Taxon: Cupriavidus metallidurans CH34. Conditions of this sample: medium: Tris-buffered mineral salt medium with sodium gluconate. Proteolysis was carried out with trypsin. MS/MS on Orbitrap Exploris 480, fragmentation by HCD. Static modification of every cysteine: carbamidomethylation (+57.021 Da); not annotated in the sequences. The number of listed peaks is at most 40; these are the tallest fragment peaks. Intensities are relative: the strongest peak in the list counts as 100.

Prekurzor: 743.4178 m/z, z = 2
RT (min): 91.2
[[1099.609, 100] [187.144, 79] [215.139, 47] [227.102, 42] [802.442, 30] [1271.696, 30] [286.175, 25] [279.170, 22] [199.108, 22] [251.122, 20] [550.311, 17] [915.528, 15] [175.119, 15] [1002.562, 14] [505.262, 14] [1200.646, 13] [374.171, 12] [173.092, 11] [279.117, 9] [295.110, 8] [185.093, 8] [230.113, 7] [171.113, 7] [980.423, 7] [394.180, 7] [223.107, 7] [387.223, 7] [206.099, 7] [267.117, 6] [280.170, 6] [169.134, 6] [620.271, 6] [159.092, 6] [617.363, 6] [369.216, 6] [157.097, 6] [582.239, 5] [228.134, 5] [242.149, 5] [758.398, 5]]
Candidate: TIATPSLGQSILER
Conf.: 99%
PTMs: none; Theoretical neutral mass: 1484.8199 Da; Mass error: +0.8 ppm; Intensity explained: 68%; Cleavages seen: 8 of 13; Source protein: Amidase, hydantoinase/carbamoylase (Family) (Rmet_1945, Q1LM02); Position in protein: 2-15; Protein's organism: Cupriavidus metallidurans
Peak assignments:
y1: 175.119
y5: 617.363
y7: 802.442
y8: 915.528
y9: 1002.562
y10: 1099.609
y10^2: 550.311
y11: 1200.646
y12: 1271.696
b2: 215.139
b3: 286.175
b4: 387.223
b4-H2O: 369.216
a2: 187.144
internal-PS-CO: 157.097
internal-LG: 171.113
internal-AT: 173.092
internal-PS: 185.093
internal-TP: 199.108